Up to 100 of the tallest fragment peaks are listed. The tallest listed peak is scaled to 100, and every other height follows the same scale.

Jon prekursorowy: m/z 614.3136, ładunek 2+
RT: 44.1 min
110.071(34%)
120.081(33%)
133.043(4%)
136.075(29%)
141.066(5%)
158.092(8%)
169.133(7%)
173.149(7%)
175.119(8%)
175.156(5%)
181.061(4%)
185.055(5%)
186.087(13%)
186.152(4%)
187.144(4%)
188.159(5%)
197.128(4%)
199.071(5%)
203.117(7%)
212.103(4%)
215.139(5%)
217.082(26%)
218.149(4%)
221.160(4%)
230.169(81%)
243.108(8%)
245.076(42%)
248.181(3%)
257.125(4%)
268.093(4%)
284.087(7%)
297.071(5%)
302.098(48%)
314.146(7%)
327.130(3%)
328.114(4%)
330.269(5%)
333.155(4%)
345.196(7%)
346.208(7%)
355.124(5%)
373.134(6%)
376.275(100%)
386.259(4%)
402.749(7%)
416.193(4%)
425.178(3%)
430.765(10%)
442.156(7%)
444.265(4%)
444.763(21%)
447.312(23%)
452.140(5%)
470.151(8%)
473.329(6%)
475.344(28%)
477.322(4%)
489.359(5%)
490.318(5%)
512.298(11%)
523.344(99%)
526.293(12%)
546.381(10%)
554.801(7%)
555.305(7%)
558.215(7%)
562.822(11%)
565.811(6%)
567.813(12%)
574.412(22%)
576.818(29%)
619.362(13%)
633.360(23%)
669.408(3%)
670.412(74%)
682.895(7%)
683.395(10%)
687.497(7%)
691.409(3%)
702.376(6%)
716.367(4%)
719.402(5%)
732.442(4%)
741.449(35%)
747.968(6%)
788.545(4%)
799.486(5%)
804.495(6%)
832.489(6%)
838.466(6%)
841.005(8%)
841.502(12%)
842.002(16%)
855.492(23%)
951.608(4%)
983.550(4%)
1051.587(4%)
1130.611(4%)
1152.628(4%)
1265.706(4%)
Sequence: DEGANAFFK[+229.1629]
Estimated confidence: 99%
Runners-up: n/a
Molecular formula: C53[13C]4H83N12[15N]O17; Calculated mass: 1226.6134 Da; Precursor mass error: -0.6 ppm; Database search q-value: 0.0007; Taxon: Mus musculus; Order not fixed by the main ion series: D1-E2
Identified fragments: 120.081 [immonium F]; 158.092 [int. AN-CO]; 186.087 [int. AN]; 217.082 [a2]; 230.169 [cleaved tag]; 243.108 [int. GAN]; 245.076 [b2]; 257.125 [int. ANA]; 284.087 [b3-H2O]; 302.098 [b3]; 314.146 [int. GANA]; 333.155 [int. NAF]; 355.124 [b4-H2O]; 373.134 [b4]; 376.275 [y1]; 470.151 [b5-NH3]; 523.344 [y2]; 558.215 [b6]; 670.412 [y3]; 741.449 [y4]; 838.466 [y5-NH3]; 855.492 [y5]; 983.550 [y7]

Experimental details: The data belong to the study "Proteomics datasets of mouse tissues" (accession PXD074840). The sample material stems from Mus musculus. Conditions of this sample: strain: C57BL/6N; sex: male and female mixed in TMT set. Proteins were proteolysed with trypsin. Fragmentation: HCD; instrument: Orbitrap Exploris 240.